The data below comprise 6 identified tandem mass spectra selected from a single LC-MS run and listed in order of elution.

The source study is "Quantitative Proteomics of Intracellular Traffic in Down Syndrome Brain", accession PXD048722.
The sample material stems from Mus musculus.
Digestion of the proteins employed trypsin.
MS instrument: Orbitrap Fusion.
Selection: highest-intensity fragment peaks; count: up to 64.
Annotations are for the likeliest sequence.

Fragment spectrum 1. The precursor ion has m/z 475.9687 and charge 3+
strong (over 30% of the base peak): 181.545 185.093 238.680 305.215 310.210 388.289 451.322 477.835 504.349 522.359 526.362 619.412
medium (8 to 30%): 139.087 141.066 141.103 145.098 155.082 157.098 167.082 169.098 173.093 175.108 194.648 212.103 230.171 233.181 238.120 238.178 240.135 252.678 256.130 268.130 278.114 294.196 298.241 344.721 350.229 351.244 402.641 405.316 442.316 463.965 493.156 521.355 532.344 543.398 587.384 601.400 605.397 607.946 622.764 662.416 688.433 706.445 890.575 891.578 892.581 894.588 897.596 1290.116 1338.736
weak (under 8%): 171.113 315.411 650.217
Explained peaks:
252.68: b2++
294.20: b3-H2O++
305.22: tag ion
310.21: y3++
344.72: b4-H2O++
405.32: a1
451.32: y1
504.35: b2
522.36: y2
587.38: b3-H2O
601.40: y3-H2O
605.40: b3
619.41: y3
688.43: b4-H2O
706.45: b4
Call: K[+304.2071]ATTTPAK[+304.2071]
Probability correct: 90%
PTMs: a TMTpro tag on K1 and a TMTpro tag on K8; Share of listed intensity explained: 37%; Bonds covered: 6 of 7; Precursor neutral mass: 1424.884 Da

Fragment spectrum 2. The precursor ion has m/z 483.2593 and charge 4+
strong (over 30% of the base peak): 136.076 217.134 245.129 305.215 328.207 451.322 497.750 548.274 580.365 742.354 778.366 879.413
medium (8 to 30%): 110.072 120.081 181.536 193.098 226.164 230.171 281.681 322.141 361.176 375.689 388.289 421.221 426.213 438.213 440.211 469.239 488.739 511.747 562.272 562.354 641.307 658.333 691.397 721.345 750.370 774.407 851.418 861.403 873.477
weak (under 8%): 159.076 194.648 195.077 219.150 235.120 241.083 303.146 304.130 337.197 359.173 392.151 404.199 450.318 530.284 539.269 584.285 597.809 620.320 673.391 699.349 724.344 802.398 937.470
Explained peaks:
110.07: imm H
120.08: imm F
136.08: imm Y
159.08: b2
226.16: y1++
281.68: y2-H2O++
304.13: b3-H2O
305.22: tag ion
322.14: b3
421.22: internal TYR
440.21: b7++
451.32: y1
488.74: b8++
562.27: b9++
562.35: y2-H2O
580.37: y2
584.29: internal YTYR
691.40: y3-NH3
724.34: b6-H2O
742.35: b6
851.42: a7
861.40: b7-H2O
879.41: b7
Call: TGYTYRHPFVQEK[+304.2071]
Probability correct: 99%
PTMs: a TMTpro tag on K13; Share of listed intensity explained: 46%; Bonds covered: 8 of 12; Precursor neutral mass: 1929.008 Da

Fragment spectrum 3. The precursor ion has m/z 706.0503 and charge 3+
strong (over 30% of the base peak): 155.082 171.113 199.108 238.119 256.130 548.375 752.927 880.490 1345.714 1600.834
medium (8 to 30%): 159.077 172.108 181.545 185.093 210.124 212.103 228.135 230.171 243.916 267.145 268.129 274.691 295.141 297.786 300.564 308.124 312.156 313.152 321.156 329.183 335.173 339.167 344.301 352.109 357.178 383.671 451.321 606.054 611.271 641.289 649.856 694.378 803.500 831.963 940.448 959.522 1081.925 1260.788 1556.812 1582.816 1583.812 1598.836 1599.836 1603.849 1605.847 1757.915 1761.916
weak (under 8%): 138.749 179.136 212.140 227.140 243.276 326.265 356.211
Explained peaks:
155.08: internal PG
159.08: internal GT
171.11: a2
185.09: internal PS
199.11: b2
228.14: a3
238.12: b3-H2O
256.13: b3
274.69: y2++
313.15: internal GTPG
329.18: a4
339.17: b4-H2O
357.18: b4
451.32: y1
548.38: y2
752.93: y11++
803.50: y5
831.96: y13++
880.49: y14++
959.52: y16++
Call: TPGTPGTPSYPRTPGTPK[+304.2071]
Probability correct: 90%
PTMs: a TMTpro tag on K18; Share of listed intensity explained: 54%; Bonds covered: 8 of 17; Precursor neutral mass: 2115.129 Da

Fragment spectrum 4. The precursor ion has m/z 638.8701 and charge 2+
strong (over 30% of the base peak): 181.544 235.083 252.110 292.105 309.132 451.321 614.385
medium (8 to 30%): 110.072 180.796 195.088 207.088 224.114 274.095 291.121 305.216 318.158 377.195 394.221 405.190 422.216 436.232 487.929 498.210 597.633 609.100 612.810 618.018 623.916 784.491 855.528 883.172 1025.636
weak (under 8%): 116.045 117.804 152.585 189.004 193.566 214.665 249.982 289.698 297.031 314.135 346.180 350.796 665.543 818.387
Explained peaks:
110.07: imm H
195.09: internal HG
224.11: a2
235.08: b2-NH3
252.11: b2
291.12: b3-H2O
292.11: b3-NH3
305.22: tag ion
309.13: b3
394.22: a4
405.19: b4-NH3
422.22: b4
451.32: y1
614.39: y2
784.49: y4
855.53: y5
1025.64: y7
Call: NHGIAGLYK[+304.2071]
Probability correct: 99%
PTMs: a TMTpro tag on K9; Share of listed intensity explained: 67%; Bonds covered: 6 of 8; Precursor neutral mass: 1275.726 Da

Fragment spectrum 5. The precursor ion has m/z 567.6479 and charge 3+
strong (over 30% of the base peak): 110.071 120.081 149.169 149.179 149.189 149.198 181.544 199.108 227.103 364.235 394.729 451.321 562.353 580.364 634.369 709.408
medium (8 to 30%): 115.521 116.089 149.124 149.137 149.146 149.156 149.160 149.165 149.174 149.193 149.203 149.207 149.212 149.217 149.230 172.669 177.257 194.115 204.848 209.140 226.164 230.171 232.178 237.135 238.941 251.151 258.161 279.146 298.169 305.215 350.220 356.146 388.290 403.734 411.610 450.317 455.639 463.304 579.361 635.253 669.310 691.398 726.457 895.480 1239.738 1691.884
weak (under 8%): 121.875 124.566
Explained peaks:
110.07: imm H
120.08: imm F
226.16: y1++
305.22: tag ion
350.22: internal LHV
356.15: internal PEE
364.24: b3
394.73: y4-H2O++
403.73: y4++
451.32: y1
463.30: b4
562.35: y2-H2O
580.36: y2
634.37: b6
691.40: y3-H2O
709.41: y3
895.48: b8
Call: ILHVNGFNPEEK[+304.2071]
Probability correct: 99%
PTMs: a TMTpro tag on K12; Share of listed intensity explained: 42%; Bonds covered: 7 of 11; Precursor neutral mass: 1699.922 Da

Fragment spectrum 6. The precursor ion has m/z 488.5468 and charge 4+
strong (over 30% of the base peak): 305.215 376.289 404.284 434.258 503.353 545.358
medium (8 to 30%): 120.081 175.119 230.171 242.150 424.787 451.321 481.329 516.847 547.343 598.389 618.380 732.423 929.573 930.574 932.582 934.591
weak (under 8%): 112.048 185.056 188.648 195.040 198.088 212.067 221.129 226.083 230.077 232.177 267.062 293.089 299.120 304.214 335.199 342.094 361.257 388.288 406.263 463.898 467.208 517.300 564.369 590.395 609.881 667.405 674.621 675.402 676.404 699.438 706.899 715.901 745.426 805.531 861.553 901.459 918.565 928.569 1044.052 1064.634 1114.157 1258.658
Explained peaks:
175.12: y1
230.08: internal DN
242.15: internal LQ
304.21: y2++
305.22: tag ion
376.29: a1
404.28: b1
424.79: y4++
481.33: y5++
503.35: b2
516.85: y6++
545.36: y7++
609.88: y8++
618.38: b3
715.90: y10-NH3++
732.42: b4
901.46: b6-NH3
Call: [+304.2071]-VVDNEGALQLK[+304.2071]R selected as M+1
Probability correct: 99%
PTMs: a TMTpro tag on the N-terminus and a TMTpro tag on K11; Share of listed intensity explained: 52%; Bonds covered: 10 of 11; Precursor neutral mass: 1950.158 Da (M+1 peak)